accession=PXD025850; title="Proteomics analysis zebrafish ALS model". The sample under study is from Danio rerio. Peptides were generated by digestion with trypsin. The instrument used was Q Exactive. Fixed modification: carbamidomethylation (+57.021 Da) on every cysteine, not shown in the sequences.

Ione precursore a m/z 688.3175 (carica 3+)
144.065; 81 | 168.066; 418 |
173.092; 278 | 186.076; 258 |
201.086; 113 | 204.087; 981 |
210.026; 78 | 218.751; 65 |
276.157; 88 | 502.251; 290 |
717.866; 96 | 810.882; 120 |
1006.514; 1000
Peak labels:
y2 +EK	276.157
y4 +PE	502.251
y12^2+	717.866
y14^2+ +GE	810.882
b2 +AE	201.086
a2	173.092
Matches:
1) AENQGETESEKTEKPEEK [good]
Mods: none
Elemental formula: C83H135N23O38
Theoretical neutral mass: 2061.9338 Da
Precursor mass error: -1.5 ppm
Backbone bonds with an ion: 5 of 17
Neutral mass: 2061.931 Da
Residues the ladder does not order: A1-E2, N3-Q4, G5-E6, T7-K14, P15-E16, E17-K18